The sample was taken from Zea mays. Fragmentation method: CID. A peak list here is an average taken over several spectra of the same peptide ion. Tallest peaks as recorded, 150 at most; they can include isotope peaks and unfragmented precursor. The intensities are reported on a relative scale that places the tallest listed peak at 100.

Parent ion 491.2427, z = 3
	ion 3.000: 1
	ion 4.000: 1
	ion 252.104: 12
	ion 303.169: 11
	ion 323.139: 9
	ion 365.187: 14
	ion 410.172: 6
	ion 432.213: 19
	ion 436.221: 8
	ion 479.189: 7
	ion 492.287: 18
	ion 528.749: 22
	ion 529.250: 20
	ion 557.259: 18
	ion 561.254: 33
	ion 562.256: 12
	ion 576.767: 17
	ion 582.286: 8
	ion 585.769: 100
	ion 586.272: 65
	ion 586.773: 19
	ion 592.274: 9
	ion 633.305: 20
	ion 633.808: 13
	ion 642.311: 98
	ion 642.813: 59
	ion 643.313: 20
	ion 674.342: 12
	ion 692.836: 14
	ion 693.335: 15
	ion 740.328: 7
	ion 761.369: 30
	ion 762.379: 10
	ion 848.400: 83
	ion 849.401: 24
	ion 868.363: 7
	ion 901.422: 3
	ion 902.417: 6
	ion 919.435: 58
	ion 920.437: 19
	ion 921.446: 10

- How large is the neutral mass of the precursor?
  That works out to 1470.706 Da: (m/z − 1.00728) × 3.

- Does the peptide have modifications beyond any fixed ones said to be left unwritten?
  No.

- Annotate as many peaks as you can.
  m/z 303.169: y2
m/z 432.213: y3
m/z 561.254: y4
m/z 674.342: y5
m/z 761.369: y6
m/z 848.400: y7
m/z 919.435: y8
m/z 528.749: y9^2
m/z 557.259: y10^2
m/z 585.769: y11^2
m/z 642.311: y12^2
m/z 692.836: y13^2
m/z 901.422: y8-H2O
m/z 576.767: y11-H2O^2
m/z 633.305: y12-H2O^2
m/z 252.104: internal-GGH
m/z 323.139: internal-GGHA
m/z 365.187: internal-IGGH
m/z 529.250: y9^2 iso1
m/z 562.256: y4 iso1
m/z 586.272: y11^2 iso1
m/z 586.773: y11^2 iso2
m/z 633.808: y12-H2O^2 iso1
m/z 642.813: y12^2 iso1
m/z 643.313: y12^2 iso2
m/z 693.335: y13^2 iso1
m/z 762.379: y6 iso1
m/z 849.401: y7 iso1
m/z 920.437: y8 iso1
m/z 921.446: y8 iso2

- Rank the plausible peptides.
  1. STIGGHASSLEEQR [confident]

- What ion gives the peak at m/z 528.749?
  m/z 528.749, ion y9^2, the last 9 residues (HASSLEEQR), charge 2+.

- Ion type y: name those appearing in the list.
  y2, y3, y4, y5, y6, y7, y8, y9, y10, y11, y12 and y13.

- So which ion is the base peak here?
  At m/z 585.769 the ion is y11^2, which denotes the last 11 residues (GGHASSLEEQR), charge 2+.